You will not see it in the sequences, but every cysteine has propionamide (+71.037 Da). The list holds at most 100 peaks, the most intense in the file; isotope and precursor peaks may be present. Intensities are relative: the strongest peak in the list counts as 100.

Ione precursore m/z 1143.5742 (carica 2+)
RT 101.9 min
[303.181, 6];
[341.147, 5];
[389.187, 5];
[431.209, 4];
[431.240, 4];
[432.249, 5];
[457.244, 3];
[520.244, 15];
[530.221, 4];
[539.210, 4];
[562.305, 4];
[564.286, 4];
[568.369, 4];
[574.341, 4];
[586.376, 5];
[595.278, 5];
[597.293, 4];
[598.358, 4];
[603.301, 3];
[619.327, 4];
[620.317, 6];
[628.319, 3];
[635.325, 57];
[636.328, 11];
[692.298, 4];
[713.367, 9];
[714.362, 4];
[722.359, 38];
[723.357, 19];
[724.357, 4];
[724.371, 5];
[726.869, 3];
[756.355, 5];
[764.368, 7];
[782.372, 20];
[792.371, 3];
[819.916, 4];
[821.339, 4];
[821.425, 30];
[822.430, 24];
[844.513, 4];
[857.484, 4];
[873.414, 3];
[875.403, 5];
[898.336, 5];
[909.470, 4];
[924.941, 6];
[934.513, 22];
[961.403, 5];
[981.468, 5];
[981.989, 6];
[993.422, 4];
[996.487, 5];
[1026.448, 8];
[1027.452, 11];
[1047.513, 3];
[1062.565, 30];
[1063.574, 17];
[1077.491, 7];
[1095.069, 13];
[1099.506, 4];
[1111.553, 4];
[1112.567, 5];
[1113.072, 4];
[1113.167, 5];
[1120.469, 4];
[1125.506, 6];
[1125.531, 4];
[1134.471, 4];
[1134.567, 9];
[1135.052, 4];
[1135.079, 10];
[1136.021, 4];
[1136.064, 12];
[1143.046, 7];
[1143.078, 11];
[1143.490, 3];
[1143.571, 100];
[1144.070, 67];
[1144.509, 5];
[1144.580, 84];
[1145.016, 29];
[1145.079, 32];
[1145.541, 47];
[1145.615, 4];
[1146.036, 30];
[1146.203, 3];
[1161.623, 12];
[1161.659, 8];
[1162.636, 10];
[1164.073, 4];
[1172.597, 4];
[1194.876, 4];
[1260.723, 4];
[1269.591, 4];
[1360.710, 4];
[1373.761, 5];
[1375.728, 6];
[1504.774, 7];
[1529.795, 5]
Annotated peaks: 303.18 -> y3 +GAR, 431.24 -> y4 +Q, 635.33 -> y6 +GF, 722.36 -> y7 +S, 821.43 -> y8 +V, 934.51 -> y9 +I, 1062.57 -> y10 +Q, 1161.62 -> y11 +V, 1260.72 -> y12 +V, 1375.73 -> y13 +D, 1504.77 -> y14 +E, 520.24 -> b5, 782.37 -> b7 +VY, 1026.45 -> b9 +ED, 1125.51 -> b10 +V, 764.37 -> b7-H2O, 1134.57 -> precursor-H2O 2+, 1135.05 -> precursor-NH3 2+, 1143.57 -> precursor 2+, 636.33 -> y6 isotope, 723.36 -> y7 isotope, 724.36 -> y7 2nd isotope, 822.43 -> y8 isotope, 1063.57 -> y10 isotope, 1144.07 -> precursor 2+ isotope, 1144.58 -> precursor 2+ 2nd isotope, 1145.08 -> precursor 2+ 3rd isotope, 1162.64 -> y11 isotope
Likeliest peptide: SATLM[+15.9949]VYEDVVQIVSGFQGAR
ID confidence: 0.99
PTMs: oxidation on M5
Chemical formula: C100H160N26O33S
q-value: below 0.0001
Taxon: Homo sapiens

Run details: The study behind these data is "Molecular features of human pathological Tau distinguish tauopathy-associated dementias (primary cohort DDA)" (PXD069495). Sample species: Homo sapiens. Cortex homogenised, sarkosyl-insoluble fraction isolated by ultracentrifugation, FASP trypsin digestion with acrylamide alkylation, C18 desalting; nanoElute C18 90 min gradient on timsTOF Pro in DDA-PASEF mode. Sample conditions: material: cerebral cortex; clinical group: chronic traumatic encephalopathy; extract: sarkosyl-insoluble fraction. Proteolysis: trypsin. The measurements were made on timsTOF Pro.